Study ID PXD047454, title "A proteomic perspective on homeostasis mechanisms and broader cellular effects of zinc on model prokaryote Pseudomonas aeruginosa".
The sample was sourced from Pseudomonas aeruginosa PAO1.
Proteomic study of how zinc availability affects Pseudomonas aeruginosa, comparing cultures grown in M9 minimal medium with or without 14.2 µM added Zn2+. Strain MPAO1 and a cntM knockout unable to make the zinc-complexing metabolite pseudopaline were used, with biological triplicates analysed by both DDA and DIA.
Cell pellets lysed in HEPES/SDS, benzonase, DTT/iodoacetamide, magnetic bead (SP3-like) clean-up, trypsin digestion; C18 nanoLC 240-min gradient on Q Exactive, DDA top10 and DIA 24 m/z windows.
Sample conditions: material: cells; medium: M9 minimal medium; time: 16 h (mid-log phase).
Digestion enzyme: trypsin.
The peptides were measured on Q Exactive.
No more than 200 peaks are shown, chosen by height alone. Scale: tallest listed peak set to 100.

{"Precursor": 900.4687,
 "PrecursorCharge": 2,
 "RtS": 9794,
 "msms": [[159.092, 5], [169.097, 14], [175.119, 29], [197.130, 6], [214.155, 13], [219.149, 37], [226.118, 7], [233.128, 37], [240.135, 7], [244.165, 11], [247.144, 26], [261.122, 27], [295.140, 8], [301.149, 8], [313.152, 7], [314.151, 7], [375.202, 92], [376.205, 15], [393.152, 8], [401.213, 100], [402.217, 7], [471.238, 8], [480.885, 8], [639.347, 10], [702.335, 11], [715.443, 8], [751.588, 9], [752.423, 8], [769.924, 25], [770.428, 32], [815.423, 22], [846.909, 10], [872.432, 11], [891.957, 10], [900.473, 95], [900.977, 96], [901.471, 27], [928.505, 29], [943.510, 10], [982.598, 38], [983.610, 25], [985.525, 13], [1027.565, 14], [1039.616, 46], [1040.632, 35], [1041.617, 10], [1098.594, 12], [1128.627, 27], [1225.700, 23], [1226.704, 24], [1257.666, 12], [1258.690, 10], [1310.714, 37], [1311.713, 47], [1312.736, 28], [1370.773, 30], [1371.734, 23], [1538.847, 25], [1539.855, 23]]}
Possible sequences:
1. KGDELETVILSVDPER 0.99
Chemical formula: C77H130N20O29
Calculated mass: 1798.9313 Da
Precursor error: -4.7 ppm
Explained intensity: 38%
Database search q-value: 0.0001
Protein match: Small ribosomal subunit protein bS1 (rpsA, Q9HZ71)
Observed mass: 1798.923 Da
Matched peaks:
169.097  b2-NH3
175.119  y1
301.149  b3
401.213  y3
402.217  y3 isotope
702.335  y6
815.423  y7
872.432  b8
891.957  precursor-NH3++
900.473  precursor++
900.977  precursor++ isotope
901.471  precursor++ 2nd isotope
928.505  y8
985.525  b9
1027.565  y9
1098.594  b10
1128.627  y10
1257.666  y11